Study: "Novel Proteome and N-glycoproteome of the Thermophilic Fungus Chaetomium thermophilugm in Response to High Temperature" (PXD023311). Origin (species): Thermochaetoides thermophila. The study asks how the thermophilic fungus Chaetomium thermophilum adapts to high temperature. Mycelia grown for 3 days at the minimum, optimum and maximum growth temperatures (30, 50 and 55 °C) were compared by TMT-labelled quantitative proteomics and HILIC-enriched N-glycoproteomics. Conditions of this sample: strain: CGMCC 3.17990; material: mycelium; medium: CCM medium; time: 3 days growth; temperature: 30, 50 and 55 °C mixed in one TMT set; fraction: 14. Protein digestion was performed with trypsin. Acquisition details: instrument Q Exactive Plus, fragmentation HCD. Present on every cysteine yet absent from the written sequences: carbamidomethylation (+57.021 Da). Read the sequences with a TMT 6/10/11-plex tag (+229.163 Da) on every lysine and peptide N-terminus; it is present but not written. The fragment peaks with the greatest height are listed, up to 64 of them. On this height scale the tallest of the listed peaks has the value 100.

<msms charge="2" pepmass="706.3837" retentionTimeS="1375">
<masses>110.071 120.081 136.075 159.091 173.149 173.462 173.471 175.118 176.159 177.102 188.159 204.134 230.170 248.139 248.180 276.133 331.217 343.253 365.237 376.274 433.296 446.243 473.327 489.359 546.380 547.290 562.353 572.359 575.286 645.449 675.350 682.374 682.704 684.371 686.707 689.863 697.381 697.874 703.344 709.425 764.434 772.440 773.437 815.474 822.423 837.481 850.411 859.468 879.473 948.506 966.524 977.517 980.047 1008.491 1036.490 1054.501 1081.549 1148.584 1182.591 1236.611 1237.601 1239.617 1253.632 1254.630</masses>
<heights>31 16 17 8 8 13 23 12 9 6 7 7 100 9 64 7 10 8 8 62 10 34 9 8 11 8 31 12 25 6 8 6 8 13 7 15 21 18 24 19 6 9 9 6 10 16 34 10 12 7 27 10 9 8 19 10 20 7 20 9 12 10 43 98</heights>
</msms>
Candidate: TDEQFWK
Reliability: near certain
Molecular formula: C60[13C]8H100N12[15N]2O18
Matched intensity: 46%
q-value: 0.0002
Species: Chaetomium thermophilum
Residues the ladder does not order: none
Identified fragments: 230.170 [tag ion], 376.274 [y1], 446.243 [b2], 850.411 [b5], 562.353 [y2], 966.524 [y5], 575.286 [b3], 703.344 [b4], 697.381 [prec-H2O++], 1081.549 [y6], 709.425 [y3], 1036.490 [b6], 697.874 [prec-NH3++], 837.481 [y4], 120.081 [Imm-F], 331.217 [b1], 822.423 [a5], 159.091 [Imm-W], 1008.491 [a6], 547.290 [a3], 675.350 [a4], 948.506 [y5-H2O]